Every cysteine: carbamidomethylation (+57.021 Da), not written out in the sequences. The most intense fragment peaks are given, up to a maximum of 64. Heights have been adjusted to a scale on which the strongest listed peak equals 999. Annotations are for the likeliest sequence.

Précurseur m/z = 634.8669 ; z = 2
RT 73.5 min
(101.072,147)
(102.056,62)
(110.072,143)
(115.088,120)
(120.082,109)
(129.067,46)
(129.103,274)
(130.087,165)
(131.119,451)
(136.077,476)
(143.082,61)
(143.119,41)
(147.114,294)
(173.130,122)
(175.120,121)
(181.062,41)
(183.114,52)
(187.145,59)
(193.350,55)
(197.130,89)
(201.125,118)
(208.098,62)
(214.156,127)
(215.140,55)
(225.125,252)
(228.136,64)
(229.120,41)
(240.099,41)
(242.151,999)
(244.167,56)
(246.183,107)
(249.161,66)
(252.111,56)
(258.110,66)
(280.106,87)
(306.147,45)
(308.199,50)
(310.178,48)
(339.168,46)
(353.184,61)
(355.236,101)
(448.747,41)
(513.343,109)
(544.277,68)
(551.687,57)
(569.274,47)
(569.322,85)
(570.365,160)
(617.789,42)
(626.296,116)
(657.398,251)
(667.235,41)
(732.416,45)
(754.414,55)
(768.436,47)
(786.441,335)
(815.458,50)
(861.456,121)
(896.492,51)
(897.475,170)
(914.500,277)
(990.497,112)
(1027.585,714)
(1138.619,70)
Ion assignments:
- y1 +K, 147.11
- y2 +V, 246.18
- y5 +PGL, 513.34
- y6 +G, 570.37
- y7 +S, 657.40
- y8 +E, 786.44
- y9 +Q, 914.50
- y10 +L, 1027.59
- b2 +LQ, 242.15
- b3 +L, 355.24
- y1-H2O, 129.10
- y1-NH3, 130.09
- y8-H2O, 768.44
- y9-H2O, 896.49
- y9-NH3, 897.48
- y9-H2O++, 448.75
- y11-NH3, 1138.62
- y11-H2O++, 569.32
- b2-NH3, 225.13
- a2, 214.16
- int QE-H2O, 240.10
- int QE, 258.11
- Q immonium, 101.07
- E immonium, 102.06
Top hit: LQLQESGPGLVK, very strong, 99%
Modified residues: none; Molecular formula: C56H97N15O18; Calculated mass: 1267.7136 Da; Intensity explained: 58%; Bond coverage: 8 of 11; Residues the ladder does not order: L1-Q2, P8-L10

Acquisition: Sample from Homo sapiens. Sample details: material: saliva; clinical group: healthy; fraction: 2. For these spectra the fragmentation method was HCD.